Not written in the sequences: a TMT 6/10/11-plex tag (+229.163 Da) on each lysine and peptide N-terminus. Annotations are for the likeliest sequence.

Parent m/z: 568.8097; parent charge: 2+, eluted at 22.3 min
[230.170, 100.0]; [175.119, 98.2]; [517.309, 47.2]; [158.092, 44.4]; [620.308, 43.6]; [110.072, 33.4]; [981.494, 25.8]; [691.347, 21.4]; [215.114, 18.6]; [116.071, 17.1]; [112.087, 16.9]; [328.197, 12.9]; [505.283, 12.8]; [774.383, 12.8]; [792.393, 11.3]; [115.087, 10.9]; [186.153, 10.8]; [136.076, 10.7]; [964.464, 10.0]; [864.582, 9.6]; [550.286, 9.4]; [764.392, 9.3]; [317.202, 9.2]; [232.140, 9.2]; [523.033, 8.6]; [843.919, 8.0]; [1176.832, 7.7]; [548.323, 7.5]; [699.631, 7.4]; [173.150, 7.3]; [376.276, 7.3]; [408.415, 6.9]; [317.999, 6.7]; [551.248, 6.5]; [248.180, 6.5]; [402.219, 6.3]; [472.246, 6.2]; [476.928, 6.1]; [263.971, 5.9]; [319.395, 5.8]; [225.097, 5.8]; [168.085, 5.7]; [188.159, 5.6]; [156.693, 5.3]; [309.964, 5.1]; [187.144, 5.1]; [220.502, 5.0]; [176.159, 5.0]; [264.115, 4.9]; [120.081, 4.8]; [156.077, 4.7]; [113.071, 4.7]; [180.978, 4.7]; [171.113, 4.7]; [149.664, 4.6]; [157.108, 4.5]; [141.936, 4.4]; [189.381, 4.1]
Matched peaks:
y1+ +R 175.119
y2+ +G 232.140
y5+ +ATL 517.309
b1+ +S 317.202
b3+ +ST 505.283
b4+ +D 620.308
b5+ +A 691.347
b6+ +T 792.393
y1-H2O+ 157.108
y1-NH3+ 158.092
y2-NH3+ 215.114
y3-NH3+ 328.197
b6-H2O+ 774.383
int. LG 171.113
Imm-R-NH3 112.087
intact tag 230.170
Assignment: SSTDATLGR, probability 99%
PTMs: only the fixed ones
Monoisotopic mass: 1135.6036 Da
Precursor mass error: +1.1 ppm
Explained intensity: 58%
Bond coverage: 7 of 8
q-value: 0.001
Species: Pisum sativum
Observed mass: 1135.605 Da
Specificity: one end was not made by the enzyme
Order not shown by the fragments: S2-T3

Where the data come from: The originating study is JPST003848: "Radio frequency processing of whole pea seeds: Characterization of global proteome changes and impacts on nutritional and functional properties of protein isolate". Sampled organism(s): Lathyrus oleraceus subsp. oleraceus. Yellow pea seeds were treated with radio frequency processing and the protein isolate was analysed by TMT-labelled global proteomics. Runs are fractions of two TMT plexes; the mixed conditions are labelled within each run. Sample conditions: material: seed protein isolate. enzyme=trypsin. Instrument: Q Exactive, HCD.